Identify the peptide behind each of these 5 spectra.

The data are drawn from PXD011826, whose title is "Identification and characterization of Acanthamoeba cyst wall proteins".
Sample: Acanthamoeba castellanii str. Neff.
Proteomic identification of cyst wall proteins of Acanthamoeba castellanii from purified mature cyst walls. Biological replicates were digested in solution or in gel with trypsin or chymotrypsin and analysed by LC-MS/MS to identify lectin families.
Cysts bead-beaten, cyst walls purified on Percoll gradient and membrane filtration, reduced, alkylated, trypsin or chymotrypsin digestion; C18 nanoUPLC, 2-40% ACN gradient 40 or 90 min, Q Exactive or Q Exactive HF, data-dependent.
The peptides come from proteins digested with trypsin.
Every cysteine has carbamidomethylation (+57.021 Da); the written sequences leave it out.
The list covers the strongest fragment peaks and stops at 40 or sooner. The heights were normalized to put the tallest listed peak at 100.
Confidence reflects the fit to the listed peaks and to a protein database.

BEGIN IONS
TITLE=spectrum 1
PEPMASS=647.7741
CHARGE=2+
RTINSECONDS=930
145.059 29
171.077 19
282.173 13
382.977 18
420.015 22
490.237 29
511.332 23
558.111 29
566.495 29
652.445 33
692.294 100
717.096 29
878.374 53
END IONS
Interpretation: SGAGGSWSDNSNR
Confidence in the match: 0.90
Mods: none | Elemental formula: C50H75N19O22 | Precursor error: +0.2 ppm | Protein match: Carbohydrate binding domain cbm49 protein (ACA1_377670, L8GSU2) | Taxon: Acanthamoeba castellanii | Precursor neutral mass: 1293.534 Da
Peak labels: 692.294 (y6) | 878.374 (y7) | 490.237 (y4) | 145.059 (b2)

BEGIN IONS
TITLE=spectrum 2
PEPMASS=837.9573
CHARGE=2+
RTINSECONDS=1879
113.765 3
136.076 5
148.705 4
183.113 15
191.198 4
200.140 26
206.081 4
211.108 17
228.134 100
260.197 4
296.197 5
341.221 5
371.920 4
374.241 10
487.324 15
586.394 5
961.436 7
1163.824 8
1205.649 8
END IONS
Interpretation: LNIEGGDYVQVINIK
Confidence in the match: 0.99
Mods: none | Elemental formula: C75H123N19O24 | Precursor error: +0.7 ppm | Protein match: Choice-of-anchor A domain-containing protein (ACA1_164810, L8GRM4) | Taxon: Acanthamoeba castellanii | Precursor neutral mass: 1673.900 Da
Peak labels: 228.134 (b2) | 200.140 (a2) | 211.108 (b2-17) | 487.324 (y4) | 374.241 (y3) | 1205.649 (y11) | 586.394 (y5) | 341.221 (b3) | 136.076 (imm. Y) | 260.197 (y2)

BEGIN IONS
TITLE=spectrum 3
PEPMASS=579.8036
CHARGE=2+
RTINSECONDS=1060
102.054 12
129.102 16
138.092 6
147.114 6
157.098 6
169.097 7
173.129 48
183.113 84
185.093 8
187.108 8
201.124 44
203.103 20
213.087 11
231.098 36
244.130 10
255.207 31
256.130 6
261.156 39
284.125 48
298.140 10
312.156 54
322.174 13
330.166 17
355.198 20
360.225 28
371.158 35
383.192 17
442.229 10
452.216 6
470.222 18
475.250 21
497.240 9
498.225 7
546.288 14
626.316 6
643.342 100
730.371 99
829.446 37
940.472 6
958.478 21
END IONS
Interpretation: VTEVSPADVNK
Confidence in the match: 0.99
Mods: none | Elemental formula: C49H83N13O19 | Precursor error: -0.1 ppm | Protein match: Choice-of-anchor A domain-containing protein (ACA1_164810, L8GRM4) | Taxon: Acanthamoeba castellanii | Precursor neutral mass: 1157.593 Da
Peak labels: 643.342 (y6) | 730.371 (y7) | 183.113 (b2-18) | 312.156 (b3-18) | 173.129 (a2) | 284.125 (int. PAD) | 201.124 (b2) | 261.156 (y2) | 829.446 (y8) | 231.098 (int. TE) | 371.158 (int. SPAD) | 360.225 (y3) | 958.478 (y9) | 475.250 (y4) | 203.103 (int. TE-28) | 355.198 (int. VSPA) | 383.192 (int. PADV) | 330.166 (b3) | 129.102 (y1-18) | 546.288 (y5) | 322.174 (y6^2) | 102.054 (imm. E) | 213.087 (int. TE-18) | 244.130 (y2-17) | 497.240 (int. PADVN) | 185.093 (int. SP) | 187.108 (int. VS) | 169.097 (int. PA) | 940.472 (y9-18) | 157.098 (int. SP-28) | 626.316 (y6-17) | 147.114 (y1) | 256.130 (int. SPA)

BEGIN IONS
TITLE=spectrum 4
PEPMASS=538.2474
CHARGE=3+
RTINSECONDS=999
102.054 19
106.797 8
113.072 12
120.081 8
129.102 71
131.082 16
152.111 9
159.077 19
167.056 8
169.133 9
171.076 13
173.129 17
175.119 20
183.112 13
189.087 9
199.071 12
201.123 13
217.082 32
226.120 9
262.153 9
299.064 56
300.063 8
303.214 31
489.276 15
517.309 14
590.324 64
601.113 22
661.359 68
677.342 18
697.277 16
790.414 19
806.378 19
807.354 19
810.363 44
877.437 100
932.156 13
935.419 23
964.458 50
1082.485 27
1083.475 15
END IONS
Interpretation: ASEDKFEECVDRK
Confidence in the match: 0.99
Mods: only the fixed ones | Elemental formula: C66H105N19O26S | Precursor error: +0.3 ppm | Protein match: Choice-of-anchor A domain-containing protein (ACA1_164810, L8GRM4) | Taxon: Acanthamoeba castellanii | Precursor neutral mass: 1611.720 Da
Peak labels: 129.102 (y1-18) | 303.214 (y2) | 1082.485 (y8) | 935.419 (y7) | 807.354 (b7) | 159.077 (b2) | 102.054 (imm. E) | 806.378 (y6) | 677.342 (y5) | 131.082 (a2) | 517.309 (y4) | 152.111 (y2^2) | 120.081 (imm. F)

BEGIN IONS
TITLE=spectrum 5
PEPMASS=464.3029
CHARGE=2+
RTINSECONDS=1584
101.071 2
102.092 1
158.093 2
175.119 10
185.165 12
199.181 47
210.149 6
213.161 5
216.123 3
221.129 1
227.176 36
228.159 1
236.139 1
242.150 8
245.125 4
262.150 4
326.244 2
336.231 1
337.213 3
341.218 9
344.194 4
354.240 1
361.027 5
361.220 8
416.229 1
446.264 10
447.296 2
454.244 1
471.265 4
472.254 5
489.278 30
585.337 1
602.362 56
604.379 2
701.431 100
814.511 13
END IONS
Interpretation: LLVIQVSR
Confidence in the match: 0.99
Mods: none | Elemental formula: C42H78N12O11 | Precursor error: -0.1 ppm | Protein match: Uncharacterized protein (ACA1_350360, L8HMK1) | Taxon: Acanthamoeba castellanii | Precursor neutral mass: 926.591 Da
Peak labels: 701.431 (y6) | 602.362 (y5) | 199.181 (a2) | 227.176 (b2) | 489.278 (y4) | 814.511 (y7) | 185.165 (int. LV-28) | 175.119 (y1) | 341.218 (int. VIQ) | 361.220 (y3) | 242.150 (int. IQ) | 472.254 (y4-17) | 213.161 (int. LV) | 471.265 (y4-18) | 262.150 (y2) | 245.125 (y2-17) | 344.194 (y3-17) | 326.244 (b3) | 158.093 (y1-17) | 101.071 (imm. Q) | 236.139 (y4-18^2) | 585.337 (y5-17)